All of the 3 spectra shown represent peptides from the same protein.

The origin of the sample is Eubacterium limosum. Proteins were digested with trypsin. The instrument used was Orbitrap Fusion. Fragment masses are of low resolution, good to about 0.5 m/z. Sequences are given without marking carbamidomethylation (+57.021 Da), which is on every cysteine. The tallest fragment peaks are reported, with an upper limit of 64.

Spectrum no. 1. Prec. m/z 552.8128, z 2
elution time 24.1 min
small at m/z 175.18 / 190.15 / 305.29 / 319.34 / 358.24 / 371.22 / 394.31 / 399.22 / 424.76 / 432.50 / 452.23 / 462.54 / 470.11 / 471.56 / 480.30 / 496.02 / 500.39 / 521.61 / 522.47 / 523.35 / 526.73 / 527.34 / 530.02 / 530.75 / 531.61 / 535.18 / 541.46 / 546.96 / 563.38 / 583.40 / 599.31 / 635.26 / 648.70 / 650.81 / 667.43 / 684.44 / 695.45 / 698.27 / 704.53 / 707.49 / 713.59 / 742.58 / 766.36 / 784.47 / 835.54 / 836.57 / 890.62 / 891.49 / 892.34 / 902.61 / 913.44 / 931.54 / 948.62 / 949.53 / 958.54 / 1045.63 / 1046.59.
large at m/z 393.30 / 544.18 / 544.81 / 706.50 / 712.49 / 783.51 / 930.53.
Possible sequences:
- RLEAIEAFR (0.99)
Interpreted peaks:
p-H2O++: 544.18
b6: 712.49
y3: 393.30
b8: 930.53
y6: 706.50
b7: 783.51
b6 isotope: 713.59
b3: 399.22
y8: 948.62
y7: 835.54
y1: 175.18
y8 isotope: 949.53
b6-NH3: 695.45
b7 isotope: 784.47
b5: 583.40
y3 isotope: 394.31
a6: 684.44
y6 isotope: 707.49
y7 isotope: 836.57
a3: 371.22
y2-NH3: 305.29
a8: 902.61
b4-H2O: 452.23

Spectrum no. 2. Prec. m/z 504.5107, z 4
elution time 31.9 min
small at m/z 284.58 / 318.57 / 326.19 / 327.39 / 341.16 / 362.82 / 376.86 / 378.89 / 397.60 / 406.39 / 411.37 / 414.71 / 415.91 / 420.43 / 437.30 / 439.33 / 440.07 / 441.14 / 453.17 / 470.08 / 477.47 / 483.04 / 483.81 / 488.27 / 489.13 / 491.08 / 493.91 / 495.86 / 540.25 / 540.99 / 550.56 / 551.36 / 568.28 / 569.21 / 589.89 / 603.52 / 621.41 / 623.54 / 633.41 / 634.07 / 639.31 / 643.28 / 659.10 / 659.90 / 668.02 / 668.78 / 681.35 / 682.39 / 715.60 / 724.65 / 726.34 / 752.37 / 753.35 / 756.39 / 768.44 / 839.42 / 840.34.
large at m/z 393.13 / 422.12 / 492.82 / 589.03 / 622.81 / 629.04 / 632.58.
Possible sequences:
- MGHIELASPVSHIWYFK (0.99)
Interpreted peaks:
y9++: 589.03
y16+++: 629.04
y10++: 632.58
y9+++: 393.13
y10+++: 422.12
y11++: 668.02
b8++: 420.43
b7++: 376.86
y12++: 724.65
b8-H2O++: 411.37
b7: 752.37
b6: 681.35
b5: 568.28
b8: 839.42
y4: 643.28
b7 isotope: 753.35
b6 isotope: 682.39
b5 isotope: 569.21
b3: 326.19
y5: 756.39
b8 isotope: 840.34

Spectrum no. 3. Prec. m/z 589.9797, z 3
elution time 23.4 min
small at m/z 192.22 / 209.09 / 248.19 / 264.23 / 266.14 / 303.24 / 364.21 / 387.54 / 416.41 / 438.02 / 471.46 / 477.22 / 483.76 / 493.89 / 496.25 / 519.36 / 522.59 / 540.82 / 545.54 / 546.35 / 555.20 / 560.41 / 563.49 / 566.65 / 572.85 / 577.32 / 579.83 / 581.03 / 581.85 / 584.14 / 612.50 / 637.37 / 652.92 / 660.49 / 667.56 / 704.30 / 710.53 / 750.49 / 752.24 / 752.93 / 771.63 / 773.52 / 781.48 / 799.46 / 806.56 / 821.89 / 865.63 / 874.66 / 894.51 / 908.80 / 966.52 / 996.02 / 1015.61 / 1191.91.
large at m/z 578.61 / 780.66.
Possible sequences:
- AHGPTITSETLDEIKR (0.99)
Interpreted peaks:
y14++: 780.66
y13++: 752.24
y15+++: 566.65
b2: 209.09
y7++: 438.02
y6: 773.52
p-H2O+++: 584.14
y4: 545.54
b3: 266.14
y14-H2O++: 771.63
y4 isotope: 546.35

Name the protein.
DNA-directed RNA polymerase subunit beta' (rpoC, A0ABT5US91).

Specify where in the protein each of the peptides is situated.
MGHIELASPVSHIWYFK (93-109), RLEAIEAFR (210-218), AHGPTITSETLDEIKR (607-622).

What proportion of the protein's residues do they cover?
That is 42 of 1250 residues, so 3%.